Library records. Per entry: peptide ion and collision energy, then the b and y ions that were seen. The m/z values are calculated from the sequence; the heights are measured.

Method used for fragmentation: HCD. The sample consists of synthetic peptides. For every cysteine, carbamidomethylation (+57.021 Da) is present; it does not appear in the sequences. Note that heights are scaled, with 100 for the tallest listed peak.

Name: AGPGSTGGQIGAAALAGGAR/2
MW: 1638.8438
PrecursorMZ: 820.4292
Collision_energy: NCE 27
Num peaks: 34
175.119 2 y1
226.119 1 b3
246.156 1 y2
283.140 5 b4
303.178 2 y3
360.199 10 y4
370.172 6 b5
431.236 12 y5
471.220 4 b6
528.241 1 b7
544.320 7 y6
585.263 4 b8
615.357 10 y7
679.363 1 y16++
686.394 10 y8
713.321 7 b9
756.400 100 y18++
757.432 7 y9
784.911 16 y19++
814.453 52 y10
826.405 13 b10
883.427 1 b11
927.537 23 y11
954.464 4 b12
1025.501 3 b13
1055.596 7 y12
1096.538 3 b14
1112.617 11 y13
1169.639 27 y14
1209.622 3 b15
1270.686 18 y15
1280.659 4 b16
1357.718 5 y16
1414.740 3 y17

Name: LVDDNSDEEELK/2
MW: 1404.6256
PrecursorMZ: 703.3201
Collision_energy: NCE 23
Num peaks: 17
147.113 8 y1
213.160 59 b2
260.197 7 y2
328.187 13 b3
389.239 5 y3
443.214 8 b4
518.282 4 y4
557.257 7 b5
597.244 9 y10++
644.289 4 b6
646.778 13 y11++
762.352 9 y6
849.384 16 y7
963.427 10 y8
1078.453 17 y9
1193.480 100 y10
1292.549 6 y11

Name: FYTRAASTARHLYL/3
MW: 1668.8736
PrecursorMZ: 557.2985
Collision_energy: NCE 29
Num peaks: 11
132.102 15 y1
295.165 20 y2
563.294 17 b10++
631.823 70 b11++
680.378 21 y12++
688.365 100 b12++
701.409 2 y5
710.362 2 b6
761.910 19 y13++
769.897 30 b13++
772.446 6 y6

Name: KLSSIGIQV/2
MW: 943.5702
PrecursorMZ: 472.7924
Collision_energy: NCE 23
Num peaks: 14
118.086 31 y1
242.186 4 b2
246.145 34 y2
293.682 2 b6++
329.218 4 b3
350.224 17 b7++
414.253 16 b8++
416.250 6 y4
529.334 24 y5
586.356 62 b6
616.366 1 y6
699.440 100 b7
703.398 1 y7
827.499 55 b8

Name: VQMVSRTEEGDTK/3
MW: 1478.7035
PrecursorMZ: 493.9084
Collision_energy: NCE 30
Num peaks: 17
147.113 10 y1
228.134 25 b2
248.160 47 y2
359.175 3 b3
363.187 1 y3
420.209 4 y4
468.225 1 y8++
511.741 11 y9++
549.251 4 y5
561.275 21 y10++
626.796 100 y11++
678.294 1 y6
690.825 26 y12++
779.342 1 y7
931.467 1 b8
1022.475 2 y9
1121.543 1 y10

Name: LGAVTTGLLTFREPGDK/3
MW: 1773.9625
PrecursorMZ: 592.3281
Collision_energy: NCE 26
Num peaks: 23
147.113 2 y1
171.113 19 b2
242.150 23 b3
262.140 1 y2
341.218 6 b4
416.214 7 y4
442.266 1 b5
475.241 1 y8++
531.783 2 y9++
543.314 1 b6
545.257 1 y5
588.325 2 y10++
616.835 14 y11++
667.359 25 y12++
701.358 1 y6
717.883 100 y13++
767.417 34 y14++
802.936 27 y15++
831.446 61 y16++
848.426 2 y7
949.474 4 y8
1062.558 2 y9
1232.663 1 y11

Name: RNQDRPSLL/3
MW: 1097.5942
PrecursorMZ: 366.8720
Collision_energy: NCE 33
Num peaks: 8
132.102 100 y1
271.151 7 b2
335.673 41 b5++
384.199 19 b6++
399.210 11 b3
427.715 72 b7++
514.237 45 b4
854.423 13 b7

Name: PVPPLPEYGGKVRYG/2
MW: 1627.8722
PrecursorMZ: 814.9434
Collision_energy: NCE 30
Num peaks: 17
197.128 3 b2
294.181 1 b3
395.204 1 y3
504.318 1 b5
563.288 5 y10++
619.830 1 y11++
668.356 3 y12++
679.389 1 y6
716.883 100 y13++
736.410 1 y7
766.417 1 y14++
899.473 1 y8
1028.516 1 y9
1125.569 8 y10
1238.653 1 y11
1335.706 4 y12
1432.758 3 y13

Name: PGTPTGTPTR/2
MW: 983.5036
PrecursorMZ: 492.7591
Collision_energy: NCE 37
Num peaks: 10
155.081 81 b2
175.119 40 y1
256.129 37 b3
365.198 18 y7++
373.219 16 y3
415.722 6 y8++
531.289 27 y5
632.336 32 y6
729.389 100 y7
887.458 26 y9